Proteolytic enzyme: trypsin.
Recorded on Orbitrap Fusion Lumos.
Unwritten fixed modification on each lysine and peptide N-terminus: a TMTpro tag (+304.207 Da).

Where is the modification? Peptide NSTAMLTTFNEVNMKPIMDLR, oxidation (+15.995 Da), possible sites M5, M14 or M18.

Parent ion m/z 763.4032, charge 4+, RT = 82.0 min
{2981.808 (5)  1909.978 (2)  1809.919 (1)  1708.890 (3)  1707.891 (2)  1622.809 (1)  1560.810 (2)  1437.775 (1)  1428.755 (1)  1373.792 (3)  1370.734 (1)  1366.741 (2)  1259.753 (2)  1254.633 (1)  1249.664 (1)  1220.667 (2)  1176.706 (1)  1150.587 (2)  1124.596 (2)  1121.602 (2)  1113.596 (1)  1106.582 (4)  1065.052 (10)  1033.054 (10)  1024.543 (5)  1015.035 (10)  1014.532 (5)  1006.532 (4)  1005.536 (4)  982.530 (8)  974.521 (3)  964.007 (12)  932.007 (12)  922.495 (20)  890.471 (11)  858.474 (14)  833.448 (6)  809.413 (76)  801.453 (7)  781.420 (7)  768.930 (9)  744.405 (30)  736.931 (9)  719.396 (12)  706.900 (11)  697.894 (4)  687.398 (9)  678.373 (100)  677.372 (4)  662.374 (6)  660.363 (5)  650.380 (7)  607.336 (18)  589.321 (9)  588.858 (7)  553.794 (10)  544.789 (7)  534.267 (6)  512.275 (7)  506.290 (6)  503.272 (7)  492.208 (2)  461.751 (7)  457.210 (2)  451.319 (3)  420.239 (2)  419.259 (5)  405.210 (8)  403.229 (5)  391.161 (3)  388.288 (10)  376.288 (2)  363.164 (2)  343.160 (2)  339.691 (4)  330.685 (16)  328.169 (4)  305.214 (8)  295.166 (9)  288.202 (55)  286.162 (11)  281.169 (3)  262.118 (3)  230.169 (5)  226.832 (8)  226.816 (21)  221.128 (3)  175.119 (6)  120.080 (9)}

The site that agrees with y4 at 534.267, y7++ at 588.858 and y6 at 744.405 is M14 and not M18. Putting the modification on M14 matches y9++ at 719.396, b5 at 809.413 and b6 at 922.495; putting it on M5 does not. Assigned site M14: NSTAMLTTFNEVNM[Oxidation]KPIMDLR.

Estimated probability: 99%
Ion assignments: b4 678.373; b5 809.413; y2 288.202; y6 744.405; b6 922.495; b3 607.336; y12-CH4SO++ 858.474; y9++ 719.396; y13-CH4SO++ 932.007; y13++ 964.007; y12++ 890.471; y15-CH4SO++ 1033.054; y14++ isotope 1015.035; y15++ 1065.052; y9-CH4SO++ 687.398; y10++ 768.930; Imm-F 120.080; b3-H2O 589.321; y10-CH4SO++ 736.931; y14-CH4SO++ 982.530; whole tag 305.214; y11-CH4SO++ 801.453; y7++ 588.858; a4 650.380; a5 781.420; y8++ 662.374; b2 506.290; y1 175.119; y4 534.267; y11++ 833.448; y14++ 1014.532; b4-H2O 660.363; b1 419.259; y3 403.229; b7-H2O isotope 1006.532; b7-H2O 1005.536; b8-H2O 1106.582; internal FNE 391.161; internal FN 262.118; y9-CH4SO 1373.792; internal TFNE 492.208; internal NEV 343.160; internal TFN 363.164; b8 1124.596; internal PIMD 457.210; y16++ 1121.602; y13-NH3 1909.978; y9 1437.775; y7 1176.706; b9-NH3 1254.633